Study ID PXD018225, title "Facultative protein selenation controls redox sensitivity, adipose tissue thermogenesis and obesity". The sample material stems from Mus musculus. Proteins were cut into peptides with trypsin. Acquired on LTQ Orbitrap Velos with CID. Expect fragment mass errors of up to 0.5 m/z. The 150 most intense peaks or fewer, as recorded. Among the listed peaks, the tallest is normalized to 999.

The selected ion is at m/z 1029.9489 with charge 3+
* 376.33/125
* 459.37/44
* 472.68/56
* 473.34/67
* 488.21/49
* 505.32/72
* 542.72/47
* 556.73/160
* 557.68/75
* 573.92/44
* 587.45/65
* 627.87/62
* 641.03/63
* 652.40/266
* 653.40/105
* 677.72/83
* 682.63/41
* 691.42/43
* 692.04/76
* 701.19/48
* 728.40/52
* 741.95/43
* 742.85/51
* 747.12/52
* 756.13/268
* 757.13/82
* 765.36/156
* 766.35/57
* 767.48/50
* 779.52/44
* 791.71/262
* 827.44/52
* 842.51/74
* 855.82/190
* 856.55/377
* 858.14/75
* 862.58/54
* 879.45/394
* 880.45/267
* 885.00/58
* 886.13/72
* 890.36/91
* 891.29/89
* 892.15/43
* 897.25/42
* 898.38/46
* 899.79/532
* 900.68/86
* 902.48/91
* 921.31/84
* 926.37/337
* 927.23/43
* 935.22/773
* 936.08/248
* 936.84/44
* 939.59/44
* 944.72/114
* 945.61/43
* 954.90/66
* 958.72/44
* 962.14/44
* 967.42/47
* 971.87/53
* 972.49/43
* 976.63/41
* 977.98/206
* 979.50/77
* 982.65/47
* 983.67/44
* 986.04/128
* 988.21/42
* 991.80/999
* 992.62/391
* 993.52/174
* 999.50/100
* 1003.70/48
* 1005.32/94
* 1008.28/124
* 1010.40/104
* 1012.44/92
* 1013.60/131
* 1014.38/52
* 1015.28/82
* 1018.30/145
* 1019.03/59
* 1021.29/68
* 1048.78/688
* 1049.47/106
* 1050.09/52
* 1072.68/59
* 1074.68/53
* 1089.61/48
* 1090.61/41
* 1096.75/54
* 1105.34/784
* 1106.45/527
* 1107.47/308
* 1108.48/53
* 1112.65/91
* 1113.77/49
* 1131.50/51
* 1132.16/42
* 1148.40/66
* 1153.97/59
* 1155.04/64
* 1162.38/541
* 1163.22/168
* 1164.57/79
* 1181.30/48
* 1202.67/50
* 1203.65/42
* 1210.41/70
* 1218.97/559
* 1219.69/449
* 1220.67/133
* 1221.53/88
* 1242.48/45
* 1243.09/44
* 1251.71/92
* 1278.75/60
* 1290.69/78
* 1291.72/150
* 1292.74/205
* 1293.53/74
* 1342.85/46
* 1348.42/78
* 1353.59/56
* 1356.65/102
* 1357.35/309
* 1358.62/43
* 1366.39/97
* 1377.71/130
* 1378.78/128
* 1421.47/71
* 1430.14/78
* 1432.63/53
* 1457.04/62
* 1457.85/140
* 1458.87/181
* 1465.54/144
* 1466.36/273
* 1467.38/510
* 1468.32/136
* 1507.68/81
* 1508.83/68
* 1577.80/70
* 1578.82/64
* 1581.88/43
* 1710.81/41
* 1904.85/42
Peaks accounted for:
991.80	b(13)++
1105.34	b(15)++
935.22	b(12)++
1048.78	b(14)++
1218.97	b(17)++
1162.38	b(16)++
899.79	b(11)++
1219.69	y(8)+
879.45	y(5)+
756.13	b(8)++
880.45	y(5)+ iso1
652.40	y(3)+
791.71	b(9)++
1292.74	b(18)++
765.36	y(4)+
1220.67	y(8)+ iso1
1377.71	y(10)+
1378.78	y(10)+ iso1
376.33	y(1)+
944.72	b(2)+
653.40	y(3)+ iso1
1356.65	b(19)++
1112.65	b(4)+
1290.69	y(9)+
505.32	y(2)+
1577.80	y(12)+
587.45	b(1)+
1578.82	y(12)+ iso1
1072.68	y(18)++
766.35	y(4)+ iso1
1202.67	y(8)-NH3+
1113.77	b(4)+ iso1
488.21	y(2)-NH3+
1089.61	y(7)-NH3+
945.61	b(2)+ iso1
1581.88	b(9)+
1203.65	y(8)-NH3+ iso1
1090.61	y(7)-NH3+ iso1
Best candidate: (+229.16)-K(+229.16)K(+229.16)PAPATEAESALNLNLFEK(+229.16) [very high]
Modifications: a TMT 6/10/11-plex tag on the N-terminus, a TMT 6/10/11-plex tag on K1, a TMT 6/10/11-plex tag on K2 and a TMT 6/10/11-plex tag on K20
Calculated monoisotopic mass: 3086.8151 Da
Precursor mass error: +3.2 ppm
Matched intensity: 45%
Backbone bonds with an ion: 15 of 19
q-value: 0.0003
Taxon: Mus musculus
Measured neutral mass: 3086.825 Da